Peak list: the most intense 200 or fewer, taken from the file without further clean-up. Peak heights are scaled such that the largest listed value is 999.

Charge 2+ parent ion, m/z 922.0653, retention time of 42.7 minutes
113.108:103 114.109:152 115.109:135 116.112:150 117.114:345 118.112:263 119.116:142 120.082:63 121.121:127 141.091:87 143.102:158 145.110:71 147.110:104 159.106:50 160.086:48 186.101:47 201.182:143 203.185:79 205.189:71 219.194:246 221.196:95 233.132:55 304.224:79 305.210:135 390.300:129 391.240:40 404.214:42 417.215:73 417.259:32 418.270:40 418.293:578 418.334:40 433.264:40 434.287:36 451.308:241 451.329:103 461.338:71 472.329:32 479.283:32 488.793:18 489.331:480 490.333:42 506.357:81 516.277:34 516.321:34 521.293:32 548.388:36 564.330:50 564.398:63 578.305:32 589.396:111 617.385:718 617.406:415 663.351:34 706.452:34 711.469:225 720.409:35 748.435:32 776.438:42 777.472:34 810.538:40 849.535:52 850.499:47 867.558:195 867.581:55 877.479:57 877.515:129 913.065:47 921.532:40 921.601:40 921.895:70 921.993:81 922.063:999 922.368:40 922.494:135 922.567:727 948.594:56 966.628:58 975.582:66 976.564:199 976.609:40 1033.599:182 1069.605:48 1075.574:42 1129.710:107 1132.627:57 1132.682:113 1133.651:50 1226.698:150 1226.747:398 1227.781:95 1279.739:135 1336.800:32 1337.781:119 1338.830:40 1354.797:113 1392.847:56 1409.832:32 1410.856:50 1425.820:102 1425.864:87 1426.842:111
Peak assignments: 451.308: y1, 564.398: y2, 711.469: y3, 810.538: y4, 867.558: y5, 434.287: y5²⁺, 966.628: y6, 1129.710: y7, 1226.747: y8, 1354.797: y9, 1425.820: y10, 418.293: b1, 489.331: b2, 617.385: b3, 877.515: b5, 976.564: b6, 1033.599: b7, 1132.682: b8, 1279.739: b9, 1337.781: y9-NH3, 390.300: a1, 461.338: a2, 589.396: a3, 913.065: precursor-H2O²⁺, 922.063: precursor²⁺, 417.215: internal PYVG, 516.277: internal PYVGV, 663.351: internal PYVGVF, 305.210: tag ion, 113.108: reporter, 114.109: reporter, 115.109: reporter, 116.112: reporter, 117.114: reporter, 118.112: reporter, 119.116: reporter, 121.121: reporter, 490.333: b2+i, 922.567: precursor²⁺+i
First choice: (+304.21)-LAQPYVGVFLK(+304.21) (confidence 99%)
Elemental formula: C75[13C]14H143N19[15N]2O20
Mass error: -3.7 ppm
Matched intensity: 65%
Cleavages seen: 10 of 10
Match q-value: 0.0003
Protein match: Lon protease homolog, mitochondrial (Lonp1, Q8CGK3)
Protein positions: 147-157

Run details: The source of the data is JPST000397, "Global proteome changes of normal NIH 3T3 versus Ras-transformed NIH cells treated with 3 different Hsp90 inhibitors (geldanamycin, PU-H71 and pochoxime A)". The sample was taken from Mus musculus. The sample: material: cultured fibroblast cells; time: 24 h treatment; medium: DMEM with 10% fetal bovine serum; mixed in run: normal NIH-3T3 and Ras-transformed NIH-3T3 cells treated with vehicle (DMSO), geldanamycin, PU-H71 or pochoxime A. For digestion, trypsin was used. Instrument used: TripleTOF 5600.